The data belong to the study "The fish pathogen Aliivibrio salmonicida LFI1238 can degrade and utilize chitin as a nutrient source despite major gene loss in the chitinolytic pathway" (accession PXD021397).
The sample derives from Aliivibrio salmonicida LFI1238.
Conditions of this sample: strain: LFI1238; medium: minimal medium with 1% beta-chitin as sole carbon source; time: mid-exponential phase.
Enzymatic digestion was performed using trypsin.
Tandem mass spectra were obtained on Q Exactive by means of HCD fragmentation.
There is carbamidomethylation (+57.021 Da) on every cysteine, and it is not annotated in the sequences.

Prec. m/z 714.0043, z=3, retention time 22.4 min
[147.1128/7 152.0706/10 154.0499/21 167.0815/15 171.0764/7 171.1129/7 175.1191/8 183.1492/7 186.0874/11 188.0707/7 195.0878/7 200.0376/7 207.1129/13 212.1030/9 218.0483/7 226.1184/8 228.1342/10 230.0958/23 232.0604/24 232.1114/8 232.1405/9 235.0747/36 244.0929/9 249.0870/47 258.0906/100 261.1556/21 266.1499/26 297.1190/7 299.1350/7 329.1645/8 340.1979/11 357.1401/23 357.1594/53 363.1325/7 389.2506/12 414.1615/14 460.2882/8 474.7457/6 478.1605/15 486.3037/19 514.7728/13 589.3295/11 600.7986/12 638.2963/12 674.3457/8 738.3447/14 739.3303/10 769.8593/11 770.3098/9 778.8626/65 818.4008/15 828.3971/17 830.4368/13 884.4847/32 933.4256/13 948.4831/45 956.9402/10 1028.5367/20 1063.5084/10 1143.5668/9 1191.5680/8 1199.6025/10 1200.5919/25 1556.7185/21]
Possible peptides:
1. AGVPCVPGSDGPLDNDEAKNK (confidence 0.99)
Modified residues: only the fixed ones
Elemental formula: C88H142N26O34S
Error: +0.4 ppm
Intensity explained: 34%
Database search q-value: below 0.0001
Source protein: Biotin carboxylase (accC, B6ENA2)
Position in protein: 126-146
Species: Aliivibrio salmonicida
Residues the ladder does not order: A1-V3, P4-C5, P7-D10, P12-L13, N15-D16
Assignments:
* 147.1128 = y1+
* 261.1556 = y2+
* 389.2506 = y3+
* 460.2882 = y4+
* 589.3295 = y5+
* 818.4008 = y7+
* 933.4256 = y8+
* 1143.5668 = y10+
* 1200.5919 = y11+
* 600.7986 = y11++
* 1556.7185 = y15+
* 778.8626 = y15++
* 828.3971 = y16++
* 956.9402 = y18++
* 638.2963 = y18+++
* 228.1342 = b3+
* 769.8593 = y15-H2O++
* 357.1401 = int(PGSD)
* 357.1594 = int(VPC)
* 414.1615 = int(PGSDG)
Probably co-isolated: SM(+15.99)QDPISDM(+15.99)LTR (2+, m/z 713.32): y1+ 175.1191, b2+ 235.0747, b3+ 363.1325, b4+ 478.1605, y6+ 738.3447, y8+ 948.4831, y9+ 1063.5084, y10+ 1191.5680